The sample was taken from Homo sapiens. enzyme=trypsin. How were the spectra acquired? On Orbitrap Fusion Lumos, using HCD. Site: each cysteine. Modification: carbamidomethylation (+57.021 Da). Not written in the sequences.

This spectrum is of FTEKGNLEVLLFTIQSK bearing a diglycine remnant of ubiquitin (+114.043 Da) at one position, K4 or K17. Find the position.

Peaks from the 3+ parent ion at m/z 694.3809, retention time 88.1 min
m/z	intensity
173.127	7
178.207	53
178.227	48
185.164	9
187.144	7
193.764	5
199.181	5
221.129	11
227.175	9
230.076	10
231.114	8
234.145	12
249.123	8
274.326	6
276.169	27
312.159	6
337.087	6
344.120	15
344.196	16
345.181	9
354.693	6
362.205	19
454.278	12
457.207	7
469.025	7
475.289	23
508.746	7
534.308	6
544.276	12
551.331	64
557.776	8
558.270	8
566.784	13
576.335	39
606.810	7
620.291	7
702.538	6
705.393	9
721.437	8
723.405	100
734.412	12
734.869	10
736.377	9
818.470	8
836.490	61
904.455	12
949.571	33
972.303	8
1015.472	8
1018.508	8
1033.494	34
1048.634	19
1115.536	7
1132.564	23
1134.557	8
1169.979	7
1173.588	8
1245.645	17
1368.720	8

The signal assigned to y5 at 576.335, y6 at 723.405 and y7 at 836.490 is compatible with K4 and not with K17. It sits on K4: FTEK[GG]GNLEVLLFTIQSK.

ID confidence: 99%
Explained peaks:
| m/z | ion |
|---|---|
| 234.145 | y2 |
| 362.205 | y3 |
| 475.289 | y4 |
| 576.335 | y5 |
| 723.405 | y6 |
| 836.490 | y7 |
| 949.571 | y8 |
| 1048.634 | y9 |
| 249.123 | b2 |
| 904.455 | b7 |
| 1033.494 | b8 |
| 1132.564 | b9 |
| 566.784 | b9 2+ |
| 1245.645 | b10 |
| 344.196 | y3-H2O |
| 345.181 | y3-NH3 |
| 705.393 | y6-H2O |
| 818.470 | y7-H2O |
| 231.114 | b2-H2O |
| 1015.472 | b8-H2O |
| 508.746 | b8-NH3 2+ |
| 1115.536 | b9-NH3 |
| 557.776 | b9-H2O 2+ |
| 558.270 | b9-NH3 2+ |
| 221.129 | a2 |
| 199.181 | int. LL-CO |
| 227.175 | int. LL |